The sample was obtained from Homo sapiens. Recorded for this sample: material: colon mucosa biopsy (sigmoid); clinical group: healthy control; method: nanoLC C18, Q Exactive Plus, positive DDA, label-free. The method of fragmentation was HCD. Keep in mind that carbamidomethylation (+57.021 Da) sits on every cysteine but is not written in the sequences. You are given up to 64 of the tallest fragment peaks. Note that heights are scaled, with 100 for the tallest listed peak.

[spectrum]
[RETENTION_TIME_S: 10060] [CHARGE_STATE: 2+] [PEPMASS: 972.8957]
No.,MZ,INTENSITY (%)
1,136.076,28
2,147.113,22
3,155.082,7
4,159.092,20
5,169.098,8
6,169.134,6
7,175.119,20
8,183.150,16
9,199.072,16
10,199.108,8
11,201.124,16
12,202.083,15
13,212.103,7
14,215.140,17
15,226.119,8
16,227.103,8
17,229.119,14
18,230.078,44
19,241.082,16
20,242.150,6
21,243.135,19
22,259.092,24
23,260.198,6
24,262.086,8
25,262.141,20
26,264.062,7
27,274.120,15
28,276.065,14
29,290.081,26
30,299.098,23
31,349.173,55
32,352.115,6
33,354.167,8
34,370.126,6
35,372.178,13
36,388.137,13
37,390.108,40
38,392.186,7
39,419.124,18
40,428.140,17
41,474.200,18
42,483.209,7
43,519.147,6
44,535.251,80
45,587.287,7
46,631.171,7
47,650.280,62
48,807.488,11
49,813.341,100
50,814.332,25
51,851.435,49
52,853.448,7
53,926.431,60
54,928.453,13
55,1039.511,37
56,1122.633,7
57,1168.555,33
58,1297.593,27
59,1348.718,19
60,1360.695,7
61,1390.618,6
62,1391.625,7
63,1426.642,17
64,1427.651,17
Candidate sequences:
- NDCEEEELLYDWSDK: confident, 99%
Molecular formula: C82H117N19O34S; Theoretical neutral mass: 1943.7731 Da; Cleavages seen: 13 of 14; Organism: Homo sapiens; Precursor neutral mass: 1943.777 Da; Order not fixed by the main ion series: N1-D2
Fragment annotation: {"147.11": "y1 +K", "262.14": "y2 +D", "349.17": "y3 +S", "535.25": "y4 +W", "650.28": "y5 +D", "813.34": "y6 +Y", "926.43": "y7 +L", "1039.51": "y8 +L", "1168.56": "y9 +E", "1297.59": "y10 +E", "1426.64": "y11 +E", "230.08": "b2 +ND", "390.11": "b3 +C", "519.15": "b4 +E", "631.17": "b5-NH3", "202.08": "a2", "215.14": "internal-EL-CO", "241.08": "internal-EE-H2O", "243.14": "internal-EL", "259.09": "internal-EE", "262.09": "internal-CE-CO", "274.12": "internal-WS", "276.07": "internal-DC", "290.08": "internal-CE", "354.17": "internal-EEL-H2O", "370.13": "internal-EEE-H2O", "372.18": "internal-EEL", "388.14": "internal-EEE", "419.12": "internal-CEE", "136.08": "imm. Y", "159.09": "imm. W", "1427.65": "y11 M+1"}